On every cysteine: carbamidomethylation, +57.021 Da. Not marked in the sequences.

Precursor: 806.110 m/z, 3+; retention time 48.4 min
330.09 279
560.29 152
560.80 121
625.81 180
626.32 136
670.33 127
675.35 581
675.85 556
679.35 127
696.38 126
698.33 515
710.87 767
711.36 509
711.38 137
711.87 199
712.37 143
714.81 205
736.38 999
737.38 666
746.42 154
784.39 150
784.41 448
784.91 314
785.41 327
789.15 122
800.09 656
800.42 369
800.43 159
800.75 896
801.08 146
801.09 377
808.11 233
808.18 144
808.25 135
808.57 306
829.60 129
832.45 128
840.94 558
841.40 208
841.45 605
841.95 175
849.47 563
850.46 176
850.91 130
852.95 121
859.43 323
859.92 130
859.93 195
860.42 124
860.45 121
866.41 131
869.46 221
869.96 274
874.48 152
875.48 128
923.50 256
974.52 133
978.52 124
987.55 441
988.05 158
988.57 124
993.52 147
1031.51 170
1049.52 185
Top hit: EAEIKHARLAMVAFLGFATAAAK (confidence 99%)
PTMs: none | Chemical formula: C110H178N30O29S | Intensity explained: 37% | Bonds covered: 10 of 22 | Observed mass: 2415.308 Da | Order not fixed by the main ion series: E1-E3, H6-A10, F17-K23
Annotation:
330.09 279 b3
560.29 152 b10 2+
560.80 121 unknown
625.81 180 b11 2+
626.32 136 unknown
670.33 127 unknown
675.35 581 b12 2+
675.85 556 unknown
679.35 127 y7
696.38 126 unknown
698.33 515 unknown
710.87 767 b13 2+
711.36 509 unknown
711.38 137 unknown
711.87 199 unknown
712.37 143 unknown
714.81 205 unknown
736.38 999 y8
737.38 666 unknown
746.42 154 unknown
784.39 150 unknown
784.41 448 b14 2+
784.91 314 unknown
785.41 327 unknown
789.15 122 unknown
800.09 656 parent-H2O 3+
800.42 369 unknown
800.43 159 unknown
800.75 896 unknown
801.08 146 unknown
801.09 377 unknown
808.11 233 unknown
808.18 144 unknown
808.25 135 unknown
808.57 306 unknown
829.60 129 unknown
832.45 128 unknown
840.94 558 unknown
841.40 208 unknown
841.45 605 b15 2+
841.95 175 unknown
849.47 563 y9
850.46 176 y9 M+1
850.91 130 unknown
852.95 121 unknown
859.43 323 unknown
859.92 130 unknown
859.93 195 unknown
860.42 124 unknown
860.45 121 unknown
866.41 131 unknown
869.46 221 b16 2+
869.96 274 unknown
874.48 152 unknown
875.48 128 unknown
923.50 256 y18 2+
974.52 133 unknown
978.52 124 unknown
987.55 441 y19 2+
988.05 158 unknown
988.57 124 unknown
993.52 147 unknown
1031.51 170 b9-NH3
1049.52 185 unknown

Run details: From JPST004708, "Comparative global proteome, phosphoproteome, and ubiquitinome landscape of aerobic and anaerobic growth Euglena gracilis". Species of origin: Euglena gracilis. Recorded for this sample: strain: NIES-48; material: cells; treatment: aerobic; medium: nitrogen-free modified Cramer-Myers medium pH 3.5; extract: K-epsilon-GG ubiquitin remnant peptide enrichment; method: timsTOF HT, 60 min gradient, DDA. Enzymatic digestion was performed using trypsin. Fragment tolerance: 0.5 m/z.